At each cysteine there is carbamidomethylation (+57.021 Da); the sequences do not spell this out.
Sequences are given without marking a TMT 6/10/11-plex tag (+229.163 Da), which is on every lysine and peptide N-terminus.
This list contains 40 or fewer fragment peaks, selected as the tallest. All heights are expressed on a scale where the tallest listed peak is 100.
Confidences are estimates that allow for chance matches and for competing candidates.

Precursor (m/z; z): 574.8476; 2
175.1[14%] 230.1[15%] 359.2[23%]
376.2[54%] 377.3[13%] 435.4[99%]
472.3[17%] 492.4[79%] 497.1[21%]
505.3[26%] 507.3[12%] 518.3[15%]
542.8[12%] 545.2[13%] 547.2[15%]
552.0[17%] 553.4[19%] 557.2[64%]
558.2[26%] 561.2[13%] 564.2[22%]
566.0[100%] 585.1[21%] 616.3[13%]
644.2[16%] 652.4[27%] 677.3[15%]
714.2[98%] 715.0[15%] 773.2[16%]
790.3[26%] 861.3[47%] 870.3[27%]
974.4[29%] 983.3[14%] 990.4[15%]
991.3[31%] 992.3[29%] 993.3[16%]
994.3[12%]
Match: ELLEFLR
Match confidence: 99%
Modifications: only the fixed ones | Molecular formula: C51[13C]4H90N11[15N]O14 | Theoretical neutral mass: 1147.6804 Da | Cleavages seen: 6 of 6 | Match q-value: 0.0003 | Organism: Homo sapiens | Order taken from the database: none
Fragment ions:
m/z 566.0: precursor-H2O++
m/z 435.4: y3
m/z 714.2: b4
m/z 557.2: a3
m/z 861.3: b5
m/z 974.4: b6
m/z 790.3: y6
m/z 359.2: b1
m/z 564.2: y4
m/z 585.1: b3
m/z 472.3: b2
m/z 677.3: y5
m/z 715.0: b4 M+1
m/z 547.2: y4-NH3
m/z 175.1: y1

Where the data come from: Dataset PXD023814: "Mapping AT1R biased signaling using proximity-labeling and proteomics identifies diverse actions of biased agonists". Biological source: Homo sapiens. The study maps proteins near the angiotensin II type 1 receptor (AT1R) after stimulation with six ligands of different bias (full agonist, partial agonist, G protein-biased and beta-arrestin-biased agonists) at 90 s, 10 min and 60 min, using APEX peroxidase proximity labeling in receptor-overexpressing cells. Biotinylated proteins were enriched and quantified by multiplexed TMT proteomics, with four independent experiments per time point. Conditions of this sample: material: cells (streptavidin-enriched proximity-labeled proteins); genotype: doxycycline-inducible AT1R-APEX overexpression; extract: biotin-streptavidin enrichment; method: TMT multiplexed labeling, Orbitrap. Digestion: trypsin. Fragmentation method: CID. Expect fragment mass errors of up to 0.5 m/z.